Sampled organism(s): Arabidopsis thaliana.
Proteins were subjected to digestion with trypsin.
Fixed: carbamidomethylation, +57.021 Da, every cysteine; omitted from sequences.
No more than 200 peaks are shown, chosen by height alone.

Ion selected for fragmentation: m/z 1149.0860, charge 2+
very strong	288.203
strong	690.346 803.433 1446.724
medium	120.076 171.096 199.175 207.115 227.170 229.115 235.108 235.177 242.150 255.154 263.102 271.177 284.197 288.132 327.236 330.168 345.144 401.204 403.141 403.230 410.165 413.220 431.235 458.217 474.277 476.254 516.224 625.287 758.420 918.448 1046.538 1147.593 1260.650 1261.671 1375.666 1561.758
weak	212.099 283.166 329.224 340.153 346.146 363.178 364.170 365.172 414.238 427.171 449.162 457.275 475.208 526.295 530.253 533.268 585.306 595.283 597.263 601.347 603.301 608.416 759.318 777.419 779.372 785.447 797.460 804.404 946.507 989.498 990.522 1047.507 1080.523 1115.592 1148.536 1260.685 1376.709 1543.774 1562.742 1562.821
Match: LLGASFFDADLTGADLSEADLR
P(correct): 0.99
Chemical formula: C101H157N25O36; Theoretical neutral mass: 2296.1223 Da; Observed mass: 2296.157 Da
Peak labels: 242.150: internal LGA, 271.177: y2-NH3, 284.197: b3, 288.203: y2, 330.168: internal DLT, 345.144: internal TGAD, 346.146: internal TGAD M+1, 401.204: internal ADLT, 403.230: y3, 474.277: y4, 585.306: y5-H2O, 603.301: y5, 690.346: y6, 803.433: y7, 918.448: y8, 989.498: y9, 1260.650: y12, 1375.666: y13, 1446.724: y14, 1561.758: y15